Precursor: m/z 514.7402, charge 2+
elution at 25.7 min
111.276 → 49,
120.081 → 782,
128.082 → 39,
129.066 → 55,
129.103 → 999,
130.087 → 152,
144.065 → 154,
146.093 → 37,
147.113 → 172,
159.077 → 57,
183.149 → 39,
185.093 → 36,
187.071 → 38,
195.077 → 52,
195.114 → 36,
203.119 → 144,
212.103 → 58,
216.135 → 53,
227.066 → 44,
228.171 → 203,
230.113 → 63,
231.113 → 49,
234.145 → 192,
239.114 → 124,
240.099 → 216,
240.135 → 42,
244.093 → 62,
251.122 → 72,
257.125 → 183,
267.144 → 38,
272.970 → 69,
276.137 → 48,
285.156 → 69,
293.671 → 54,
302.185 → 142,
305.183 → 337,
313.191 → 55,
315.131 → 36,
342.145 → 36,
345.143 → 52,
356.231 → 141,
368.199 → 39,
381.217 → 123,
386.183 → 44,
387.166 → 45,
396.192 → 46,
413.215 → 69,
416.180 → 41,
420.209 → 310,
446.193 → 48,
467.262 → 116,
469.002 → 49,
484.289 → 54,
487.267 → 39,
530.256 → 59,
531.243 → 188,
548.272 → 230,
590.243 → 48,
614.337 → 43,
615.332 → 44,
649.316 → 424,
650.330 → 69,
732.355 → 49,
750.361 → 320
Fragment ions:
y1-H2O+: 129.103
Imm-F: 120.081
y6+: 649.316
y3+: 305.183
y7+: 750.361
y4+: 420.209
y5+: 548.272
y2+: 234.145
y5-NH3+: 531.243
y1+: 147.113
y1-NH3+: 130.087
a2+: 251.122
int(TQ): 230.113
int(QD): 244.093
y5-H2O+: 530.256
int(TQ-H2O): 212.103
int(AS): 159.077
y2-H2O+: 216.135
int(TQD): 345.143
y7-H2O+: 732.355
int(TQDA): 416.180
int(DA): 187.071
int(QDA): 315.131
Possible identities:
- FMTTQDASK	99%
Molecular formula: C43H69N11O16S | Bond coverage: 7 of 8 | Taxon: Homo sapiens

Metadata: Derived from Homo sapiens. Peptides were fragmented with HCD.